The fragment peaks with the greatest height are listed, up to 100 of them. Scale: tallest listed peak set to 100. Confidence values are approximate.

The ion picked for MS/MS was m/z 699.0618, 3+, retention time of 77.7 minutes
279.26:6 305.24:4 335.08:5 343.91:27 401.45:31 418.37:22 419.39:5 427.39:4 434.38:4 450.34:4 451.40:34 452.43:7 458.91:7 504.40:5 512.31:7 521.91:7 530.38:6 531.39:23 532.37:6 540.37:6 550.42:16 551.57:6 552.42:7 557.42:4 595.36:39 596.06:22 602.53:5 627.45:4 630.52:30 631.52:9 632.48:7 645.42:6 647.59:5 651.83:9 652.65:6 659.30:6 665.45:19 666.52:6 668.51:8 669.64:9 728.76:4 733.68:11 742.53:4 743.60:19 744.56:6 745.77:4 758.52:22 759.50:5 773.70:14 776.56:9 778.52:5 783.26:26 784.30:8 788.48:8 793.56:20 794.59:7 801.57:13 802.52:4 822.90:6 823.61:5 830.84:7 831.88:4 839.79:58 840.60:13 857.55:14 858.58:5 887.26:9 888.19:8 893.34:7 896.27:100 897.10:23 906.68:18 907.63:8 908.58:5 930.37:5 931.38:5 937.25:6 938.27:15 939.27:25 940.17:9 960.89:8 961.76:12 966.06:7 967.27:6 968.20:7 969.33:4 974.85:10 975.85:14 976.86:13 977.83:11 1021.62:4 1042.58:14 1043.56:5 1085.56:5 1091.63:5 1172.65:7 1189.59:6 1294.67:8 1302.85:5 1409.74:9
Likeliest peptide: (itraq8)-LLVLYSGEDDELLRR - almost certain
PTMs: an iTRAQ 8-plex tag on the N-terminus
Theoretical neutral mass: 2094.1628 Da
Bonds covered: 9 of 14
Precursor neutral mass: 2094.164 Da
Annotation: 839.79 = y14^2, 595.36 = y10^2, 401.45 = y6^2, 630.52 = b3, 783.26 = y13^2, 531.39 = b2, 418.37 = b1, 743.60 = b4, 906.68 = b5, 801.57 = y6, 733.68 = y12^2, 631.52 = b3 iso1, 1409.74 = b10, 907.63 = b5 iso1, 1172.65 = y10-NH3, 458.91 = y7^2, 1189.59 = y10, 744.56 = b4 iso1, 532.37 = b2 iso1, 540.37 = y4-NH3, 279.26 = y4^2, 602.53 = a3, 419.39 = b1 iso1, 802.52 = y6 iso1, 557.42 = y4

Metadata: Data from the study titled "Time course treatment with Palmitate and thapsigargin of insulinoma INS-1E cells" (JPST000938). The sample was prepared from Rattus rattus. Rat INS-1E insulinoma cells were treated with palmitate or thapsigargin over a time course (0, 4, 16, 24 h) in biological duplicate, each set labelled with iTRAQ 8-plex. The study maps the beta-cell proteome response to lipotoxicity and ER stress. Sample details: material: INS-1E insulinoma cells; strain: INS-1E. Digestion protease: trypsin. Instrument used: LTQ Orbitrap Velos. Fragmentation used: CID. Fragment masses are of low resolution, good to about 0.5 m/z.